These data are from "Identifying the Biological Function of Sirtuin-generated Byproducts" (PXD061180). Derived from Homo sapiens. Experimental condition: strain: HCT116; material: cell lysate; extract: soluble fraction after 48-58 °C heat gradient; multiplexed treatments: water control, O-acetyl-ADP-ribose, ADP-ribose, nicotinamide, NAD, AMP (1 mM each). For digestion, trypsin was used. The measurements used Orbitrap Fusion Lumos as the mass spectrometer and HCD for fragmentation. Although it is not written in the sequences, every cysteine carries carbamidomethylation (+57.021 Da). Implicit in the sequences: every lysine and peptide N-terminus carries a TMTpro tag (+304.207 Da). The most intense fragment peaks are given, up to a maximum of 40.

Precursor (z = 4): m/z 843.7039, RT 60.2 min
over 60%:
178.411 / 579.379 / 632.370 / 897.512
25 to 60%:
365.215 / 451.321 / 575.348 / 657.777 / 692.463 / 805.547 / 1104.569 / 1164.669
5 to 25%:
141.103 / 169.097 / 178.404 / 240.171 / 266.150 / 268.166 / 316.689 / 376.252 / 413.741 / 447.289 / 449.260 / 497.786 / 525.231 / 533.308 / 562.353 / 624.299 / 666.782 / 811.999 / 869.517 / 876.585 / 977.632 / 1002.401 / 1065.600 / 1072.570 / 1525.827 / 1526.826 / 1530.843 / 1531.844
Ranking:
- AAQGPPAPAVPPNTDVM[Oxidation]ACTQTALLQK: very high
Calculated monoisotopic mass: 3370.7874 Da | Mass error: -0.3 ppm | Bonds covered: 13 of 26 | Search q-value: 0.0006 | Source protein: Protein ZNRD2 (ZNRD2, O60232) | Residues: 134-160
Assigned peaks: internal-PA-CO = 141.103, internal-PA = 169.097, internal-PPA = 266.150, internal-PAV = 268.166, b1 = 376.252, b2 = 447.289, y1 = 451.321, internal-PPNTD = 525.231, internal-PPAPAV = 533.308, y2-NH3 = 562.353, b3 = 575.348, y2 = 579.379, internal-PPNTDV = 624.299, b4 = 632.370, y3 = 692.463, y4 = 805.547, a7 = 869.517, y5 = 876.585, b7 = 897.512, y6 = 977.632, b9 = 1065.600, y17-CH4SO++ = 1072.570, y17++ = 1104.569, b10 = 1164.669